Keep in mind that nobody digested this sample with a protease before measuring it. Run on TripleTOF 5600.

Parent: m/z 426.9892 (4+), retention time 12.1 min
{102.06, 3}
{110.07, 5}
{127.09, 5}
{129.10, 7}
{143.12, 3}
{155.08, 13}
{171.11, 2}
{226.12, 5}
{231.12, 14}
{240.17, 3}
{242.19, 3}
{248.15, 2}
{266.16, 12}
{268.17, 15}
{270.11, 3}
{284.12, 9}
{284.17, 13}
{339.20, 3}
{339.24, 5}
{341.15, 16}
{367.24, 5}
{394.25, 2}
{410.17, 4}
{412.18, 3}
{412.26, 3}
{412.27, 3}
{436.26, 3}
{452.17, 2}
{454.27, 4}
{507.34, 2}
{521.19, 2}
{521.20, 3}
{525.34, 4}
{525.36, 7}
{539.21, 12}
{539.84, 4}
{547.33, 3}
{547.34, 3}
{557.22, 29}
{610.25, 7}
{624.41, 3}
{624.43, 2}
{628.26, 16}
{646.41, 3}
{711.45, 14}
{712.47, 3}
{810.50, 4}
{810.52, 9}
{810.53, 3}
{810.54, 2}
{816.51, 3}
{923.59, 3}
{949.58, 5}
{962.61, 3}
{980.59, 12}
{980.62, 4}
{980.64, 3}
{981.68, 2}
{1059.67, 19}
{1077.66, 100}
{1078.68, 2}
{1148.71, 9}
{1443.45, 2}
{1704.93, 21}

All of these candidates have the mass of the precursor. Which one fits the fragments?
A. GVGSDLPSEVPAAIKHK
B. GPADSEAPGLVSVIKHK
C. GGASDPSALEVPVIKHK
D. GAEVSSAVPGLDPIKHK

B
Totals of matched b and y ions: 3 for A, 15 for B, 5 for C and 4 for D.

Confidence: secure, 99%
Identified fragments: 110.07 (immonium H), 127.09 (a(2)), 143.12 (internal GL-CO), 155.08 (b(2)), 171.11 (internal GL), 226.12 (b(3)), 242.19 (internal IK), 266.16 (y(2)-H2O), 268.17 (internal PGL), 284.12 (internal PAD), 284.17 (y(2)), 339.20 (internal APGL), 341.15 (b(4)), 367.24 (internal PGLV), 410.17 (b(5)-H2O), 412.26 (y(3)), 454.27 (internal PGLVS), 525.36 (y(4)), 539.21 (b(6)-H2O), 557.22 (b(6)), 610.25 (b(7)-H2O), 624.43 (y(5)), 628.26 (b(7)), 711.45 (y(6)), 810.52 (y(7)), 923.59 (y(8)), 962.61 (y(9)-H2O), 980.62 (y(9)), 1059.67 (y(10)-H2O), 1077.66 (y(10)), 1148.71 (y(11)), 1704.93 (precursor)